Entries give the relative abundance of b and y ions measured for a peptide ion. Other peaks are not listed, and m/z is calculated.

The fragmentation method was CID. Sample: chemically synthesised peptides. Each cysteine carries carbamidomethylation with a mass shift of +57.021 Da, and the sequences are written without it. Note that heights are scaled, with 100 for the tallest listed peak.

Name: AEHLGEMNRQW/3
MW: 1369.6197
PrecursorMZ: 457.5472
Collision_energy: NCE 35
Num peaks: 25
201.0870 8 b2+
205.0972 34 y1+
226.1186 1 b4++
254.6293 1 b5++
302.1535 6 y4++
319.1506 12 b6++
333.1557 7 y2+
338.1459 5 b3+
367.6738 24 y5++
384.6709 55 b7++
432.1951 8 y6++
441.6924 32 b8++
451.2299 66 b4+
489.2568 13 y3+
508.2514 6 b5+
517.2478 2 y8++
519.7429 28 b9++
583.7722 100 b10++
603.2997 57 y4+
637.2940 31 b6+
734.3403 7 y5+
768.3345 13 b7+
882.3774 1 b8+
920.4043 1 y7+
1038.4785 1 b9+

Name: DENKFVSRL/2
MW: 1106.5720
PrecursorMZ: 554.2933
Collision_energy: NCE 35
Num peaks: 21
244.1110 2 b4++
245.0768 10 b2+
288.2030 3 y2+
311.1896 1 y5++
359.1198 5 b3+
367.1794 3 b6++
375.2350 33 y3+
375.2371 33 y6++
432.2585 51 y7++
474.3035 53 y4+
487.2147 4 b4+
488.7460 19 b8++
496.7798 23 y8++
621.3719 100 y5+
634.2831 11 b5+
733.3515 7 b6+
749.4669 15 y6+
820.3835 1 b7+
863.5098 8 y7+
976.4847 1 b8+
992.5524 1 y8+

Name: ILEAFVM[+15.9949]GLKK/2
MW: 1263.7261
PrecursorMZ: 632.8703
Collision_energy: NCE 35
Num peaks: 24
227.1754 29 b2+
275.2078 9 y2+
296.6780 1 y5++
346.2122 1 y6++
356.2180 16 b3+
388.2918 2 y3+
419.7464 4 y7++
427.2551 11 b4+
445.3133 21 y4+
455.2650 17 y8++
519.7863 100 y9++
574.3235 11 b5+
576.3283 75 y10++
592.3487 33 y5+
673.3920 9 b6+
691.4171 39 y6+
820.4274 9 b7+
838.4855 66 y7+
877.4488 5 b8+
909.5226 70 y8+
990.5328 24 b9+
1038.5652 98 y9+
1118.6278 9 b10+
1151.6493 4 y10+

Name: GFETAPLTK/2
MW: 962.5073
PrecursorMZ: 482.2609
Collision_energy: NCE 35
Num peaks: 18
147.1128 2 y1+
205.0972 57 b2+
229.6523 1 y4++
248.1605 4 y2+
265.1708 1 y5++
334.1397 26 b3+
361.2445 2 y3+
380.2160 31 y7++
435.1874 25 b4+
453.7502 3 y8++
458.2973 62 y4+
506.2245 27 b5+
529.3344 41 y5+
603.2773 1 b6+
630.3821 100 y6+
716.3614 3 b7+
759.4247 99 y7+
817.4091 7 b8+

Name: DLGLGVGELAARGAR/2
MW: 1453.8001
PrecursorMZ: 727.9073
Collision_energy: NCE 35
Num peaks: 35
229.1183 1 b2+
246.1561 1 y2+
286.1397 2 b3+
303.1775 1 y3+
357.7221 1 y7++
399.2238 1 b4+
422.2434 1 y8++
450.7541 1 y9++
456.2453 1 b5+
459.2786 1 y4+
500.2883 1 y10++
528.7991 3 y11++
530.3157 1 y5+
555.3137 1 b6+
576.8222 1 b12++
585.3411 3 y12++
601.3528 1 y6+
605.3329 2 b13++
612.3351 1 b7+
613.8518 4 y13++
670.3939 100 y14++
714.4370 4 y7+
741.3777 1 b8+
843.4796 1 y8+
854.4618 1 b9+
900.5010 3 y9+
925.4989 1 b10+
996.5360 2 b11+
999.5694 1 y10+
1056.5908 1 y11+
1152.6372 2 b12+
1169.6749 1 y12+
1209.6586 1 b13+
1226.6964 1 y13+
1280.6957 6 b14+

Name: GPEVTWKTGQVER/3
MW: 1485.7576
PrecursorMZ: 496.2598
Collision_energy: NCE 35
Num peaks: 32
155.0815 4 b2+
175.1190 1 y1+
202.1186 1 y3++
266.1479 1 y4++
284.1241 12 b3+
294.6586 1 y5++
304.1616 1 y2+
345.1825 2 y6++
383.1925 13 b4+
399.7109 1 b7++
403.2299 3 y3+
409.2299 10 y7++
450.2347 1 b8++
478.7455 1 b9++
484.2402 17 b5+
502.2696 6 y8++
531.2885 3 y4+
542.7747 1 b10++
552.7935 100 y9++
588.3100 5 y5+
592.3090 1 b11++
602.3276 30 y10++
656.8303 1 b12++
666.8489 23 y11++
670.3195 2 b6+
689.3577 10 y6+
798.4145 1 b7+
817.4526 1 y7+
899.4622 1 b8+
956.4836 1 b9+
1003.5320 1 y8+
1084.5422 1 b10+

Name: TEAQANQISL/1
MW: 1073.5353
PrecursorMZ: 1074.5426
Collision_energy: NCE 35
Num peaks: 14
302.1347 1 b3+
332.2180 1 y3+
430.1932 2 b4+
460.2766 1 y4+
501.2303 3 b5+
574.3195 5 y5+
615.2733 7 b6+
645.3566 4 y6+
743.3318 20 b7+
773.4152 7 y7+
844.4523 16 y8+
856.4159 100 b8+
943.4479 27 b9+
973.4949 1 y9+

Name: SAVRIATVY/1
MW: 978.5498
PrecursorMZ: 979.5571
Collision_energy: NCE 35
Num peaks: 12
281.1496 1 y2+
382.1973 1 y3+
414.2459 17 b4+
453.2344 1 y4+
527.3300 3 b5+
566.3184 1 y5+
598.3671 7 b6+
699.4148 14 b7+
722.4196 3 y6+
798.4832 100 b8+
821.4880 3 y7+
892.5251 2 y8+